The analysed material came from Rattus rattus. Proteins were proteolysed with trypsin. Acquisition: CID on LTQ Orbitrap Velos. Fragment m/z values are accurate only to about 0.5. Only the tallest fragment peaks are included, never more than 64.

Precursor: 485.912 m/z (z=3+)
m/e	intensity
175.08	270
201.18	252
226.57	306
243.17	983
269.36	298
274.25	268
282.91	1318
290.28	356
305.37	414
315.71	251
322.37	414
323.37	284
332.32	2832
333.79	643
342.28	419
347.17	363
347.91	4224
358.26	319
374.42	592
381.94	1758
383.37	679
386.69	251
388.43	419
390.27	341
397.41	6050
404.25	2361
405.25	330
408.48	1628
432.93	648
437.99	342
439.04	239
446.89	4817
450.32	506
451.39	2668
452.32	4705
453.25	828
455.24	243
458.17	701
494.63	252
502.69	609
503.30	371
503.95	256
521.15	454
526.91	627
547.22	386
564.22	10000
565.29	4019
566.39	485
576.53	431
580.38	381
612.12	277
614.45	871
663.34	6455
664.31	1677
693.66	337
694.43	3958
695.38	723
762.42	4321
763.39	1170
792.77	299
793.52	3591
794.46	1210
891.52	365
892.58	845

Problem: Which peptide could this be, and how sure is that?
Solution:
1. [iTRAQ8plex]-M[Oxidation]IEVVC[Carbamidomethyl]NDR: 0.99

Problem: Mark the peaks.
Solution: 175.08 (y_1); 290.28 (y_2); 404.25 (y_3); 564.22 (y_4); 282.91 (y_4++); 663.34 (y_5); 332.32 (y_5++); 762.42 (y_6); 381.94 (y_6++); 891.52 (y_7); 452.32 (b_1); 694.43 (b_3); 347.91 (b_3++); 793.52 (b_4); 397.41 (b_4++); 892.58 (b_5); 446.89 (b_5++); 526.91 (b_6++); 405.25 (y_3 isotope); 453.25 (b_1 isotope); 664.31 (y_5 isotope); 695.38 (b_3 isotope); 763.39 (y_6 isotope); 794.46 (b_4 isotope)

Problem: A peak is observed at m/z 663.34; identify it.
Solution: For m/z 663.34, the assignment is y_5: the last 5 residues (VCNDR), charge 1+.

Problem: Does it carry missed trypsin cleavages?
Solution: Missed cleavages: none.

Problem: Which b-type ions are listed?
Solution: b1, b3, b4, b5 and b6.